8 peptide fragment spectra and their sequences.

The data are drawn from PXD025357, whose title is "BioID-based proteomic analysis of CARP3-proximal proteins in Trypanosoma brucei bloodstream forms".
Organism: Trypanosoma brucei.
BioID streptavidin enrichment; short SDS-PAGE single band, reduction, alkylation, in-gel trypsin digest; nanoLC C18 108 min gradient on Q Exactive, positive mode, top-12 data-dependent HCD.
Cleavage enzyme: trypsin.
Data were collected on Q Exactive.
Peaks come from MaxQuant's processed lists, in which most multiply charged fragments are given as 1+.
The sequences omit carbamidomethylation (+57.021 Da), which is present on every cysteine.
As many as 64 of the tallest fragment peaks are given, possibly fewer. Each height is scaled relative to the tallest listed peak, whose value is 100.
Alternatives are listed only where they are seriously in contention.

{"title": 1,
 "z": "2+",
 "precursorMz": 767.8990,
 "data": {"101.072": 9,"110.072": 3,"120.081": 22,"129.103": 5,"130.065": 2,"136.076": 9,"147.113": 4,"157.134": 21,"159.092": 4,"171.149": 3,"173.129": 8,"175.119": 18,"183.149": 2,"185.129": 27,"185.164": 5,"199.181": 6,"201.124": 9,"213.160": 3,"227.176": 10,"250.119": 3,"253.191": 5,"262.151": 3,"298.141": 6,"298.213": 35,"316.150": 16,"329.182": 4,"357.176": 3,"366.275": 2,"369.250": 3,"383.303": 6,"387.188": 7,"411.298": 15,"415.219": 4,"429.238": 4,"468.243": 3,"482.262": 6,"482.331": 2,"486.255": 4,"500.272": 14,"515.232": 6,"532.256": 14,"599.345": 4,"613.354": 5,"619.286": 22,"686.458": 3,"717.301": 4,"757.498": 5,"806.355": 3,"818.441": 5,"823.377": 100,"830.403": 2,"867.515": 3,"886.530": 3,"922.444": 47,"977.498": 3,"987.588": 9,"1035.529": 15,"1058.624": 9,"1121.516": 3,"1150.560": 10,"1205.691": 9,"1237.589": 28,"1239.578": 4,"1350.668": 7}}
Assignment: AIISDLVGFSPMER (prob. 99%)
PTMs: none
Neutral mass: 1533.783 Da
Annotation:
ion	m/z
y7	823.38
y8	922.44
b3	298.21
y11	1237.59
b2	185.13
immonium F	120.08
y5	619.29
a2	157.13
y1	175.12
internal ISD	316.15
y9	1035.53
b5	500.27
y4	532.26
y10	1150.56
internal II	227.18
internal IS	201.12
internal IS-CO	173.13
y12	1350.67
internal II-CO	199.18
b5-H2O	482.26
internal ISD-H2O	298.14
y4-NH3	515.23
b6	613.35
internal LV-CO	185.16
internal SDLV	415.22
internal IISD	429.24
internal LV	213.16
y7-NH3	806.36

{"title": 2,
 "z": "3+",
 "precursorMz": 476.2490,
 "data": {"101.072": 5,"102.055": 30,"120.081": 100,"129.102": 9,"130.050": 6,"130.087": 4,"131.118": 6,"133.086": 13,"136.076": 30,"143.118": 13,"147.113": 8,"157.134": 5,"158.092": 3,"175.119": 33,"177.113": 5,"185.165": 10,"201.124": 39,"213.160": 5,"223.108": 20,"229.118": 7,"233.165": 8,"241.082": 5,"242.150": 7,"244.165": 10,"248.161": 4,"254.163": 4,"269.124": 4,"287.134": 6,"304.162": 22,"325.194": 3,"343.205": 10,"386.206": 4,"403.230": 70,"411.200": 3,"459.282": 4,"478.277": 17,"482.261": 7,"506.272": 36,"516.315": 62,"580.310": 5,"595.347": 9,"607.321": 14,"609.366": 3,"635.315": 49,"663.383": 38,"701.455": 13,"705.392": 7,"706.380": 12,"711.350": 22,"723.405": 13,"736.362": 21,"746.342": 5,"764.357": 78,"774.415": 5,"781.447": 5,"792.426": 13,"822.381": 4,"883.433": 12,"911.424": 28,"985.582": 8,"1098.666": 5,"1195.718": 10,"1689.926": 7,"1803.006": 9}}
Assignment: RVSYEEFLVER (prob. 99%)
PTMs: none
Source protein: Uncharacterized protein (Tb09.160.2130, Q38FI0)
Neutral mass: 1425.725 Da
Annotation:
ion	m/z
b2-NH3++	120.08
b6	764.36
y3	403.23
y4	516.32
b5	635.32
internal VE-CO	201.12
y5	663.38
b4	506.27
y1	175.12
immonium Y	136.08
immonium E	102.06
b7	911.42
y2	304.16
a6	736.36
a4	478.28
a5	607.32
y6	792.43
a7	883.43
b3	343.21
internal LV-CO	185.17
internal VE	229.12
y2-NH3	287.13
internal LV	213.16
b6-H2O	746.34
y6-H2O	774.42
y3-NH3	386.21
y1-NH3	158.09

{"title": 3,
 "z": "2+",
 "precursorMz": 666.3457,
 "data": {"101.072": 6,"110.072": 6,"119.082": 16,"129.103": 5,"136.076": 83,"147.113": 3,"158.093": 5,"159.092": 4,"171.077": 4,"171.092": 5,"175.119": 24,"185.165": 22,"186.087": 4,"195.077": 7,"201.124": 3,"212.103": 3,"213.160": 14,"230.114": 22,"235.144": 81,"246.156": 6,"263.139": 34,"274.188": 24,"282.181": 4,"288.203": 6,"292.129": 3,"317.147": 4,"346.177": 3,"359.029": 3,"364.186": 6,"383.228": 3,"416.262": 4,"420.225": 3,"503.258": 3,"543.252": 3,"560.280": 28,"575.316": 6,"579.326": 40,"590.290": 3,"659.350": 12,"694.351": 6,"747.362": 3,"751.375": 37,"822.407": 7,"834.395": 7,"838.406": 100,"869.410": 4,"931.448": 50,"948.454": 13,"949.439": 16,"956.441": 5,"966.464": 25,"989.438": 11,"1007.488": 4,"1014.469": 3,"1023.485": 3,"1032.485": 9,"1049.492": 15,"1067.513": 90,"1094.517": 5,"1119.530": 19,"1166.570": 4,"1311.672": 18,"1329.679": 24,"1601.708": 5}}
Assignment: IVSTPSGDSVDVR (prob. 99%)
PTMs: none
Source protein: MPN domain-containing protein (Tb08.29O9.280, Q580G6)
Neutral mass: 1330.677 Da
Annotation:
ion	m/z
y9	931.45
y2	274.19
y1	175.12
a2	185.17
y11	1119.53
b2	213.16
y8	834.40
y5	575.32
y1-NH3	158.09
b3-H2O	282.18
b4-H2O	383.23
y7	747.36

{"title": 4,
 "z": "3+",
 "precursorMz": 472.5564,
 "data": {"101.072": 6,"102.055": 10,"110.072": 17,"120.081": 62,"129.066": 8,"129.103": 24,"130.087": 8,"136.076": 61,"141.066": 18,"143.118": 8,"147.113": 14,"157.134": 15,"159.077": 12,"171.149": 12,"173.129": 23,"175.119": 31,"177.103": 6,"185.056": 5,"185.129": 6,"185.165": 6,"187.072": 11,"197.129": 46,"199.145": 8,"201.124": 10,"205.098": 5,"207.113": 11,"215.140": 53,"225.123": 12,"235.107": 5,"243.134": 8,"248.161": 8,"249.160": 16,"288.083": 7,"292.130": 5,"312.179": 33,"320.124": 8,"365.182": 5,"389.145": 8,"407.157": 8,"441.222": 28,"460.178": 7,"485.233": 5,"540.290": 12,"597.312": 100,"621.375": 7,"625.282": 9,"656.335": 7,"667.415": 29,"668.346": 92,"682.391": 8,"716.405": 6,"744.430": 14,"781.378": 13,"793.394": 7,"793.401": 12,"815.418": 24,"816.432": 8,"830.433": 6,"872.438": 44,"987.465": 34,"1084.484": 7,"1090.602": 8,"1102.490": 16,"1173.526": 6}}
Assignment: ELADDGFAGVEHR (prob. 99%)
PTMs: none
Neutral mass: 1414.647 Da
Annotation:
ion	m/z
y5	597.31
y6	668.35
immonium F	120.08
a2	215.14
y8	872.44
y9	987.47
y2	312.18
y1	175.12
y3	441.22
y7	815.42
immonium H	110.07
y10	1102.49
internal LA-CO	157.13
y4	540.29
b2-H2O	225.12
internal AD-CO	159.08
internal AD	187.07
a1	102.06
b2	243.13
internal DGF	320.12
internal AG	129.07
internal DDG	288.08
y10-H2O	1084.48
y11	1173.53
internal AG-CO	101.07
internal GF-CO	177.10
internal LA	185.13
internal GF	205.10
y9-H2O++	485.23

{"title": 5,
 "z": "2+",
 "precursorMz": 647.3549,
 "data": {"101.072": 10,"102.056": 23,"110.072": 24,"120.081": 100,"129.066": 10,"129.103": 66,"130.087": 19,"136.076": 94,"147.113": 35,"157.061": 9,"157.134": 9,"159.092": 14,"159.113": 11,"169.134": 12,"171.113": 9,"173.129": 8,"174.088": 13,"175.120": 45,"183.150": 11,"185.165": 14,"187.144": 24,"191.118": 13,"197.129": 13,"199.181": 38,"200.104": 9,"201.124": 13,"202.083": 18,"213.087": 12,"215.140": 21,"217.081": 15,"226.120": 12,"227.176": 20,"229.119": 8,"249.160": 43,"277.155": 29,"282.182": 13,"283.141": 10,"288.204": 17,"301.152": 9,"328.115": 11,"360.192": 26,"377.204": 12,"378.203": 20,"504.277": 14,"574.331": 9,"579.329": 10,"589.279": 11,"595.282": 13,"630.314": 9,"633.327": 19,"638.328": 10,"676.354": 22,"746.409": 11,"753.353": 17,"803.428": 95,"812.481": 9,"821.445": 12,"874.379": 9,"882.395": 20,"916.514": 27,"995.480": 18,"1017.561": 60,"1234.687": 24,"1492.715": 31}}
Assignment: LYTLGLESEIR (prob. 99%)
PTMs: none
Source protein: Uncharacterized protein (Tb07.15M23.280, Q57Y65)
Neutral mass: 1292.695 Da
Annotation:
ion	m/z
y7	803.43
immonium Y	136.08
y9	1017.56
y1	175.12
a2	249.16
b2	277.16
y8	916.51
b3-H2O	360.19
immonium E	102.06
b3	378.20
y5	633.33
y2	288.20
y4	504.28
y6	746.41

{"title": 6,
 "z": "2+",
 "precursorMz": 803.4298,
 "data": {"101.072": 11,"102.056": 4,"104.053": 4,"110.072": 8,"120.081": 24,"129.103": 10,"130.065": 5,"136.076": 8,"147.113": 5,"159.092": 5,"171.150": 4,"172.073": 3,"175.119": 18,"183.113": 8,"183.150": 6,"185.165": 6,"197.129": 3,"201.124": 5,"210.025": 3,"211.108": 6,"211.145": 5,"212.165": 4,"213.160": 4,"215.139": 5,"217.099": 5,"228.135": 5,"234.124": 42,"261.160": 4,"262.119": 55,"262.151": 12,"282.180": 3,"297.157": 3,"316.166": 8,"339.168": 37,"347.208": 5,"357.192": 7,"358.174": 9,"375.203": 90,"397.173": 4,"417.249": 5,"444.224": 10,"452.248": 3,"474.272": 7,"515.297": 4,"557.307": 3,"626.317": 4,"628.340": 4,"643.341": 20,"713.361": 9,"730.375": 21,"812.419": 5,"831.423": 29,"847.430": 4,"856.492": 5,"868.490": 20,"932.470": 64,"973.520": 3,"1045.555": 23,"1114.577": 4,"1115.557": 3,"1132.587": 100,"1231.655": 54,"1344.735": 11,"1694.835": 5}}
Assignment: NFLVSLTTSPELER (prob. 99%)
PTMs: none
Source protein: Dynein heavy chain, putative (Tb03.27F10.490, Q57WX6)
Neutral mass: 1604.845 Da
Annotation:
ion	m/z
y10	1132.59
b3	375.20
y8	932.47
b2	262.12
y11	1231.66
a2	234.12
y7	831.42
immonium F	120.08
y9	1045.56
y6	730.38
y5	643.34
y1	175.12
y12	1344.74
b3-NH3	358.17
internal SL-H2O	183.11
b3-H2O	357.19
b4	474.27
internal LV-CO	185.17
y3	417.25
a3	347.21
internal LT	215.14
internal SL	201.12
y5-NH3	626.32
internal LV	213.16
immonium E	102.06
internal FL	261.16
y10-H2O	1114.58
y10-NH3	1115.56
internal LT-H2O	197.13

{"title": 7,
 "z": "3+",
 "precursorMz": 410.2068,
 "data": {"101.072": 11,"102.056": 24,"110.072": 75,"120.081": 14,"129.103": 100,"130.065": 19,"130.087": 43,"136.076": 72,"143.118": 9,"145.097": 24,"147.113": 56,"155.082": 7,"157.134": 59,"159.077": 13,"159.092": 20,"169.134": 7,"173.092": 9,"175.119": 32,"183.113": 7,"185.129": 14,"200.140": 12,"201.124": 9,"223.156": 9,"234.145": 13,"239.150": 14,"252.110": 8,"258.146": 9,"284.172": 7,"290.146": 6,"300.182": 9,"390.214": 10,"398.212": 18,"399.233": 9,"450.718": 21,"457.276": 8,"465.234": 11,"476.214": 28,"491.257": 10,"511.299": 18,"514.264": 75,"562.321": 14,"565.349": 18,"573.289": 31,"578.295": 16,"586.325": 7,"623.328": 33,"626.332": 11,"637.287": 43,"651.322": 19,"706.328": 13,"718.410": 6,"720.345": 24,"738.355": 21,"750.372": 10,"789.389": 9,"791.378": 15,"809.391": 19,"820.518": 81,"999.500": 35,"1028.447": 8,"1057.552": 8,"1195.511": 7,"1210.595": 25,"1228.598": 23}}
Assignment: RLEDHSAWSK (prob. 99%)
PTMs: none
Source protein: Uncharacterized protein (Tb04.2H8.1280, D6XFL2)
Neutral mass: 1227.599 Da
Annotation:
ion	m/z
y1-H2O	129.10
immonium H	110.07
b4	514.26
y1	147.11
y1-NH3	130.09
a5	623.33
immonium E	102.06
b6-H2O	720.35
b6	738.36
immonium W	159.09
b5	651.32
b7	809.39
y5	578.30
b7-H2O	791.38
y2	234.15
y4	491.26
b3	399.23

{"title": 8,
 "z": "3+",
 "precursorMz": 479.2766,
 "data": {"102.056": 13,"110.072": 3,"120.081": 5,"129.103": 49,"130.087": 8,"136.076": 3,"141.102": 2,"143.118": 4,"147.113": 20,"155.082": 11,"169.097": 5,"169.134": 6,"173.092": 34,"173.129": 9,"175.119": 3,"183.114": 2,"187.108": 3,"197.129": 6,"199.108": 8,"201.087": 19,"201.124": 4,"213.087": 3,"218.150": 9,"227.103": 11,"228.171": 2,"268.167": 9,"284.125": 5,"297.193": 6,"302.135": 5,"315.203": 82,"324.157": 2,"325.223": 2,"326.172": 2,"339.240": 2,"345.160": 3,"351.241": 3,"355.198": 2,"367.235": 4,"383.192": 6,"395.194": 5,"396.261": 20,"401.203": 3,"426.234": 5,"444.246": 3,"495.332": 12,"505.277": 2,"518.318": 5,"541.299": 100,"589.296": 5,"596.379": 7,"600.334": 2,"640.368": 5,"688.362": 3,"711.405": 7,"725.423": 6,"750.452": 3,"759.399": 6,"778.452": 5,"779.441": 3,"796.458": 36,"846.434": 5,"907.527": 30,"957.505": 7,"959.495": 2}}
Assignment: AETVKPVAVPEPAK (prob. 99%)
PTMs: none
Source protein: Metal-binding domain-containing protein (TB927.1.750, Q4GZE3)
Neutral mass: 1434.808 Da
Annotation:
ion	m/z
y5	541.30
y3	315.20
y1-H2O	129.10
b8	796.46
a2	173.09
y9	907.53
internal KPVA	396.26
y1	147.11
b2	201.09
immonium E	102.06
internal PE	227.10
internal PVA	268.17
y2	218.15
internal PE-CO	199.11
y1-NH3	130.09
y7	711.41
b4-H2O	383.19
internal PV-CO	169.13
y3-H2O	297.19
internal PV	197.13
b7	725.42
y4-H2O	426.23
b3	302.14
internal PEPA	395.19
b8-H2O	778.45
internal PA	169.10
y10++	518.32
y6	640.37
b3-H2O	284.13
y2-NH3	201.12
internal PVAV	367.24
y4	444.25
b4	401.20
internal PA-CO	141.10
internal PEP	324.16
internal VK	228.17
internal VKP	325.22
internal VPE	326.17